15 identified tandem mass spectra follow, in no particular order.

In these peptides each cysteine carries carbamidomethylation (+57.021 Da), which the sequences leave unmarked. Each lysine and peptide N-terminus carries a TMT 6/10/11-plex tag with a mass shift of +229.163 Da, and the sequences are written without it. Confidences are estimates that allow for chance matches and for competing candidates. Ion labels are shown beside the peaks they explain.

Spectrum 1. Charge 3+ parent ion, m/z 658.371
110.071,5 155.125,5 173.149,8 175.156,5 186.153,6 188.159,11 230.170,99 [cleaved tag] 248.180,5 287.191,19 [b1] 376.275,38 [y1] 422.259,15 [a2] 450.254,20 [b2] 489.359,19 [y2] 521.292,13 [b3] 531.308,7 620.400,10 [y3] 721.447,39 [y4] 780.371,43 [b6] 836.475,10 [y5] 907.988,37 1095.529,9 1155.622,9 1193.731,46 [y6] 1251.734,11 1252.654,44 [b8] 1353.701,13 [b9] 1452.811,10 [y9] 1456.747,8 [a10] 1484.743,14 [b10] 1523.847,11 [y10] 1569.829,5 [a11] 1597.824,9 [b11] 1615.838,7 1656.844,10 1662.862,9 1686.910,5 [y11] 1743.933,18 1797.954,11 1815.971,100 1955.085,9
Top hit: GYAGSDKDTMLK [almost certain]

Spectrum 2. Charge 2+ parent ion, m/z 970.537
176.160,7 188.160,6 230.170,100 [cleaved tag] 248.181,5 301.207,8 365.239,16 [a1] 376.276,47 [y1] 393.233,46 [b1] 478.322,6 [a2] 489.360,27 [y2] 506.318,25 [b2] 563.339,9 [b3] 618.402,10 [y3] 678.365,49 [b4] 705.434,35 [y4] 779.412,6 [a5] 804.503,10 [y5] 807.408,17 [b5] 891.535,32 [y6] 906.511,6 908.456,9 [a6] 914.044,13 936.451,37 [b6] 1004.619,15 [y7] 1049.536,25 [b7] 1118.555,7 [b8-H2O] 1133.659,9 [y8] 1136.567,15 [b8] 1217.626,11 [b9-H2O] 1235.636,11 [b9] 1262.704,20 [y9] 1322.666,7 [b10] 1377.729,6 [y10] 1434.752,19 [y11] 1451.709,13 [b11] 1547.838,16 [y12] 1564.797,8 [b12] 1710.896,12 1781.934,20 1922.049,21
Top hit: YLGDEEISVSELK [almost certain]

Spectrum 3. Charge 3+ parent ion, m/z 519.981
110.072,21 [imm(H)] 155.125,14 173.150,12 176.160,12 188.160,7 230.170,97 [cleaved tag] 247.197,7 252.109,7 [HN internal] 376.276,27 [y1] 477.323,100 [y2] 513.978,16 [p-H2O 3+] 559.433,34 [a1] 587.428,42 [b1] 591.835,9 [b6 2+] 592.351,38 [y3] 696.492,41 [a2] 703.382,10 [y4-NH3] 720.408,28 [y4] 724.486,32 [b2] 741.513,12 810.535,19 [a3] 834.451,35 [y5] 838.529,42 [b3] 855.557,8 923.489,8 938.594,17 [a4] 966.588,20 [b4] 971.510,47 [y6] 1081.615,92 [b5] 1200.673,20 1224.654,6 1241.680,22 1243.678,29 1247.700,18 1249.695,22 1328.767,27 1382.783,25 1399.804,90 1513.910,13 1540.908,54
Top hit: KHNQDTK [almost certain]

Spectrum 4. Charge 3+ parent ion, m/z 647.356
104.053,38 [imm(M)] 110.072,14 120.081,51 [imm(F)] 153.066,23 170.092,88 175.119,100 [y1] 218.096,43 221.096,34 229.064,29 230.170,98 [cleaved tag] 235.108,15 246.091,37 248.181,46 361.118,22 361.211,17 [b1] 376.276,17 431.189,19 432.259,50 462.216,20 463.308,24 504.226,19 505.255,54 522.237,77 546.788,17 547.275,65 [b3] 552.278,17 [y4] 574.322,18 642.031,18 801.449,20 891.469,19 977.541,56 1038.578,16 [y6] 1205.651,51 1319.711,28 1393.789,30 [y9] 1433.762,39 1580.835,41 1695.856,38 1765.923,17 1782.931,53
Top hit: MADLLEKETFER [highly likely]

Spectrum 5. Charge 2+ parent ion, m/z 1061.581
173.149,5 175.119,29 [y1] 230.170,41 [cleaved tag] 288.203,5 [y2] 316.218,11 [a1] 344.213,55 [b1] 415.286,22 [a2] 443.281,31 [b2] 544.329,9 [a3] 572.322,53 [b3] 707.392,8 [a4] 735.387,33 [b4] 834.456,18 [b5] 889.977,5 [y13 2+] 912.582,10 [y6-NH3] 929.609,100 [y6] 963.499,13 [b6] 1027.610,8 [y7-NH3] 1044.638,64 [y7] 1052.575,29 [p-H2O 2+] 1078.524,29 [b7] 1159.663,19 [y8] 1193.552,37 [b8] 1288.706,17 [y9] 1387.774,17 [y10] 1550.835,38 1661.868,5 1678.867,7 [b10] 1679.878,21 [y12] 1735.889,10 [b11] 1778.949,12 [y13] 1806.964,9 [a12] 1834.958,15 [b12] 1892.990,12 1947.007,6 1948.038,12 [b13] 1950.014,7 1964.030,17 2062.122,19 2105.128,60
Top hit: NVEYVEDDKQGVLR [almost certain]

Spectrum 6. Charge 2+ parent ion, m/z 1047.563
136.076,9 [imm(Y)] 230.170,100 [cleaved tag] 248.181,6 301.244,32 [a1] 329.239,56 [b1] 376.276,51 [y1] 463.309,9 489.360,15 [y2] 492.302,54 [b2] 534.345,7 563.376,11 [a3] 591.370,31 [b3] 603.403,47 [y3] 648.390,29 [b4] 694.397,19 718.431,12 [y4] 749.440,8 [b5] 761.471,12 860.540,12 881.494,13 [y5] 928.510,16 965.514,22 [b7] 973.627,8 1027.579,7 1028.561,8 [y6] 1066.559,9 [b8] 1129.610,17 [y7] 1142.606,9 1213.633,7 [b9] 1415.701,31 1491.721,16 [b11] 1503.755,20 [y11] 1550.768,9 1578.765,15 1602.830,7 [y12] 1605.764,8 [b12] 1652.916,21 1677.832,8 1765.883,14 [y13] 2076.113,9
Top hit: VYVGTTDTFYDNIK [almost certain]

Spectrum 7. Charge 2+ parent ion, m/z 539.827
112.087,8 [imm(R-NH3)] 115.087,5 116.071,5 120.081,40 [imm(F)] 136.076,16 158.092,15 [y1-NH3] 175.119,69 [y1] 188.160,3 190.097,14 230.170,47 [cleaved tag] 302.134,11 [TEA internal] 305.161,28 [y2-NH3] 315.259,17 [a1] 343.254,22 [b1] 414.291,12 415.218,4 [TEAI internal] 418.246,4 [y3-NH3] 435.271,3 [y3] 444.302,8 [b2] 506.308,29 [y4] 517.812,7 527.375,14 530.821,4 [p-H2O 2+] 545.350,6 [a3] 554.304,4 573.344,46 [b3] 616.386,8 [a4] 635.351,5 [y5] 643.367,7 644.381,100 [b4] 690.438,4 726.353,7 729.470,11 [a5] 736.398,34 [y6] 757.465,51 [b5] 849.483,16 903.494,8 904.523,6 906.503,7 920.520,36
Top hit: ITEAIFR [almost certain]

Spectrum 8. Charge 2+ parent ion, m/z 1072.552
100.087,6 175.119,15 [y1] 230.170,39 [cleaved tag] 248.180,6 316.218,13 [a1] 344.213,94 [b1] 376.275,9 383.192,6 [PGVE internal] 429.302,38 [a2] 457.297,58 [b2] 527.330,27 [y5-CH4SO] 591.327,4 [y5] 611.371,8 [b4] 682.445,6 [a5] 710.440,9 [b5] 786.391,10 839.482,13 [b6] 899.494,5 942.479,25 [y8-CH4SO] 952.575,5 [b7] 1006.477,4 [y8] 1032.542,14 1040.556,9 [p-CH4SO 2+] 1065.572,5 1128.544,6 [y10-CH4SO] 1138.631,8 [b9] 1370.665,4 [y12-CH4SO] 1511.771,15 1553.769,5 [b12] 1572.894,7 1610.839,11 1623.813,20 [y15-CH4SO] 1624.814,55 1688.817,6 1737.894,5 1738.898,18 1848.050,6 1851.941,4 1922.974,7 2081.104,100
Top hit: NLPGVEIADNWDVLGM(+15.99)R [almost certain]

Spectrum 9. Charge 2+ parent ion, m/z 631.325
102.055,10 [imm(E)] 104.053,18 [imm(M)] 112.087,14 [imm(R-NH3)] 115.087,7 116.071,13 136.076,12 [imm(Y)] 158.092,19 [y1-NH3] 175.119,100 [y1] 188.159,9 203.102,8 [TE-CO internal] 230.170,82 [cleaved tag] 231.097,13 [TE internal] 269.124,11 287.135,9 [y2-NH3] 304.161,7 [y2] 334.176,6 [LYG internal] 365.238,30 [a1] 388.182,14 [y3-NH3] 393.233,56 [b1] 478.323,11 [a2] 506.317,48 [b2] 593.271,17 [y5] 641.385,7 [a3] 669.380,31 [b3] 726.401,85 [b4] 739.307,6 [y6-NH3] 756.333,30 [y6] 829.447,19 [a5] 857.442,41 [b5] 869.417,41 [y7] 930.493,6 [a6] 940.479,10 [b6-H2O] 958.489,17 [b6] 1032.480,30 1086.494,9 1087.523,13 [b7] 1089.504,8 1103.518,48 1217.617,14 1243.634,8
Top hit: YLYGMTER [almost certain]

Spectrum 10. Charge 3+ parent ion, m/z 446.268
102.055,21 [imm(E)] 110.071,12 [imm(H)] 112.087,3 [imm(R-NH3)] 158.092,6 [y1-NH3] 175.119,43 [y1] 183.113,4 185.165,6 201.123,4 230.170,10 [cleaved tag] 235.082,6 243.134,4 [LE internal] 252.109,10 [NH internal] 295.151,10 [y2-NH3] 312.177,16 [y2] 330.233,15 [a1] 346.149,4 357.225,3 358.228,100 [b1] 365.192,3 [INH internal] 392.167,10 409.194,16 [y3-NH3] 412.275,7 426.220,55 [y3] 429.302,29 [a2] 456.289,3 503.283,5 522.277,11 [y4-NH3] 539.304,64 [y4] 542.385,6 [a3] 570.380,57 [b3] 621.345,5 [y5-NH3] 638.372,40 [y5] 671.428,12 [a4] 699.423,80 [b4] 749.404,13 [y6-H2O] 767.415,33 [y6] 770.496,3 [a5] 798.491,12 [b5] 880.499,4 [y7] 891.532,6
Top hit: QVLEVINHR [almost certain]

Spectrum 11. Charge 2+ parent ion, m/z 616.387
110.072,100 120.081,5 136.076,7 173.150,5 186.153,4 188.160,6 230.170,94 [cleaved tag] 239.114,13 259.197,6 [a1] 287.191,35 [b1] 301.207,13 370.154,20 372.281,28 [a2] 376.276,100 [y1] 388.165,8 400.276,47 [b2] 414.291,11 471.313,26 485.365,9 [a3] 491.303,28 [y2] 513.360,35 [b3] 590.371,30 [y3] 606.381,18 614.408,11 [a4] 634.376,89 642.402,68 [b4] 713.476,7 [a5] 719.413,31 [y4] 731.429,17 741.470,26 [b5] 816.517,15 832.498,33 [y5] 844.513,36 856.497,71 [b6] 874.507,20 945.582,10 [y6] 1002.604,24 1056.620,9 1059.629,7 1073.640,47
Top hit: GLLEVDK [almost certain]

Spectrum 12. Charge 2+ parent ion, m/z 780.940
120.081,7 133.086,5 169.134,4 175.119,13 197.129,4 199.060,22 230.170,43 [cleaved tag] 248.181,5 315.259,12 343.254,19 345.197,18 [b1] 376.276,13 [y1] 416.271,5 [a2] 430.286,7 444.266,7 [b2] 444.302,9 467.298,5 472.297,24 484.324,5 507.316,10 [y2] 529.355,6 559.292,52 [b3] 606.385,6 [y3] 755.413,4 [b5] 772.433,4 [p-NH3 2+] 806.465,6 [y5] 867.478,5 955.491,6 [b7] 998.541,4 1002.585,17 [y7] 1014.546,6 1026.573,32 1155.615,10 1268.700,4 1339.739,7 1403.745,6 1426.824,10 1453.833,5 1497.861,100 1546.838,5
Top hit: DVDPVAEVMK [almost certain]

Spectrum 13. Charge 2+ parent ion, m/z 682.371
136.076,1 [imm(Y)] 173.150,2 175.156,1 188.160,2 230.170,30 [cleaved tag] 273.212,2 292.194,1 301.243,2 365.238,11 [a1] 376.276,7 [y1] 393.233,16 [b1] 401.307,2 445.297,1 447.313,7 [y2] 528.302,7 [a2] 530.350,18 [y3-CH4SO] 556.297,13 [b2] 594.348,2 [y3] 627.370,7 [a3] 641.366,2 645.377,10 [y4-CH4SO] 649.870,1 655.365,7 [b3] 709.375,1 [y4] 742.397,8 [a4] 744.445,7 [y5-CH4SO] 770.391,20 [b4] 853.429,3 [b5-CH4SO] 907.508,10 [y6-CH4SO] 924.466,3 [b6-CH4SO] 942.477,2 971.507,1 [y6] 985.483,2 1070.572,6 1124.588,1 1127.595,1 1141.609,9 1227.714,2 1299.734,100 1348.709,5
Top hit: YYVDM(+15.99)AK [almost certain]

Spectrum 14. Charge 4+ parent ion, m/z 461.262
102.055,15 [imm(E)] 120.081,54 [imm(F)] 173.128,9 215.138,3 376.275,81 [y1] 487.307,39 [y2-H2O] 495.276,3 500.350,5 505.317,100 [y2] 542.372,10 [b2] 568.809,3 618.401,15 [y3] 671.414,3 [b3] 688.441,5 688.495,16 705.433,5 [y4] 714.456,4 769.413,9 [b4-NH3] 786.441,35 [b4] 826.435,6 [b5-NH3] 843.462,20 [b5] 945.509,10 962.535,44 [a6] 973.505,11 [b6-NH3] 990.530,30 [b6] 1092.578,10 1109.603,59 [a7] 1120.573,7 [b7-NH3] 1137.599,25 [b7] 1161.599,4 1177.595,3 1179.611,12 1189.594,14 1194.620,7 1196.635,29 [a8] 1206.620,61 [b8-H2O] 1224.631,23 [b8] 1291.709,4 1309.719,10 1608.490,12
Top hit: RREDGFFSLEK [almost certain]

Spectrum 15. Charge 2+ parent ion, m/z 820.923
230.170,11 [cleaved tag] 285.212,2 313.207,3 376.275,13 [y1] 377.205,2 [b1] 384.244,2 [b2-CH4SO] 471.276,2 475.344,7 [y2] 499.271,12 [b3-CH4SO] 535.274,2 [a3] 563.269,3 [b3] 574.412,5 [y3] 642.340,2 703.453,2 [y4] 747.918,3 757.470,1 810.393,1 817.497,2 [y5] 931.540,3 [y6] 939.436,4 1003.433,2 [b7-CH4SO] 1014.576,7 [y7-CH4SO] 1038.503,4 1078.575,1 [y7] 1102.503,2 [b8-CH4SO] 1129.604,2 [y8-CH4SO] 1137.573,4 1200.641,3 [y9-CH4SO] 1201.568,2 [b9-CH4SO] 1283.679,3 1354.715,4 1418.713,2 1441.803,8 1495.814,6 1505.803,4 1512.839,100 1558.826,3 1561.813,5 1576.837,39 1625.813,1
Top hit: M(+15.99)ADM(+15.99)NNEVVK [highly likely]

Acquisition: Source species: Staphylococcus aureus. For digestion, trypsin was used. These spectra were measured on Q Exactive.